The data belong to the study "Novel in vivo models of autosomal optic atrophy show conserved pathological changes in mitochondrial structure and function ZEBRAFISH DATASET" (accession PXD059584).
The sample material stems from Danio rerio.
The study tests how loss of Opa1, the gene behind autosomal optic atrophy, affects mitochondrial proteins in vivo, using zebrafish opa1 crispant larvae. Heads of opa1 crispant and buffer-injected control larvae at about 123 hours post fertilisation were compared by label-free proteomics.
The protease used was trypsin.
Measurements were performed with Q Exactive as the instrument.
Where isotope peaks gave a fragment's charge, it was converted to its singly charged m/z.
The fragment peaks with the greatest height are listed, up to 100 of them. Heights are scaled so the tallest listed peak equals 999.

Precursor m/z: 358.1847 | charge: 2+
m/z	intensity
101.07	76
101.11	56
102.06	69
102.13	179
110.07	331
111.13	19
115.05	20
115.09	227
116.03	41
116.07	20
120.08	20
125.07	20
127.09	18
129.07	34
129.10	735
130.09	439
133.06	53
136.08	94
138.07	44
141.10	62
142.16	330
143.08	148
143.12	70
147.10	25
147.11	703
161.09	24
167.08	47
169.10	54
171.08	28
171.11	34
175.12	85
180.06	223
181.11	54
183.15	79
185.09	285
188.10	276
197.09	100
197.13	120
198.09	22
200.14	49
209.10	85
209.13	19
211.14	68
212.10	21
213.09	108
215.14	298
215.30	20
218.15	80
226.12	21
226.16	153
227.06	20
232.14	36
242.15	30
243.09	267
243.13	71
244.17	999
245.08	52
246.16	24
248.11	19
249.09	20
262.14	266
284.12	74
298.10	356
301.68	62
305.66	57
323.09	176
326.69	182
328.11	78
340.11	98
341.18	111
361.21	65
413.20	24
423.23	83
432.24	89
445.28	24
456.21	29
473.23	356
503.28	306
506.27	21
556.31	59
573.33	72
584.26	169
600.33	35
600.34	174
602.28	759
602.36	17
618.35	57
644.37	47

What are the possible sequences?
DPAAVDK
Estimated confidence: fairly confident

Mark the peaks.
[(101.11, "immonium K"), (129.10, "y1-H2O"), (130.09, "y1-NH3"), (147.11, "y1"), (185.09, "a2"), (213.09, "b2"), (242.15, "int. AAV"), (262.14, "y2"), (284.12, "b3"), (361.21, "y3"), (432.24, "y4"), (503.28, "y5"), (600.34, "y6")]

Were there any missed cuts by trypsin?
Zero.

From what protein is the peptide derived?
Protein S100 (s100a10b, Q7ZVA4), residues 51 to 57.